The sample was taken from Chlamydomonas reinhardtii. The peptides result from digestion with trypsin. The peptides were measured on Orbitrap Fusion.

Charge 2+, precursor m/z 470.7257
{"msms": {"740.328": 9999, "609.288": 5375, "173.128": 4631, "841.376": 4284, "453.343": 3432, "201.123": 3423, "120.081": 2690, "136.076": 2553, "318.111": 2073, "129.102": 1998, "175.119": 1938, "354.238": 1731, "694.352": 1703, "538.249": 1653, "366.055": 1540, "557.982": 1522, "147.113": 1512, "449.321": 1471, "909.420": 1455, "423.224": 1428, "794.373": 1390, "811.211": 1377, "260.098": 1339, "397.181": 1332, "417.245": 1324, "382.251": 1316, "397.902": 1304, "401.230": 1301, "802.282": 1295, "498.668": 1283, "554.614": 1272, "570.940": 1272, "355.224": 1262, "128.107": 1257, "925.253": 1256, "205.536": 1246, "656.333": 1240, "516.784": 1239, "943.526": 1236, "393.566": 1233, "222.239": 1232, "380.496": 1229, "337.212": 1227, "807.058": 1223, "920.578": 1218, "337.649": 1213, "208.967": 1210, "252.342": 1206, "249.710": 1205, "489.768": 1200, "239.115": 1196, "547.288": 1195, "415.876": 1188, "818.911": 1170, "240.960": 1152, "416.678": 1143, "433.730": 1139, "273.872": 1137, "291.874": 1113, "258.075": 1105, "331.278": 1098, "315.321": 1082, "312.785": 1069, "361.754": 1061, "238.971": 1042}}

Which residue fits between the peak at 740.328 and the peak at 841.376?
The interval measures 101.048 and matches threonine (T), residue mass 101.048.

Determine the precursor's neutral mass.
939.437 Da, i.e. (m/z − 1.00728) × 2.

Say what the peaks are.
y1 at 147.113 | y3 at 423.224 | y4 at 538.249 | y5 at 609.288 | y6 at 740.328 | y7 at 841.376 | b2 at 201.123 | y1-18 at 129.102 | a2 at 173.128 | int MAD at 318.111 | imm. F at 120.081

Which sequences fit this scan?
VTMADFEK (99%)

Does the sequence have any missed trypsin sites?
The peptide contains none.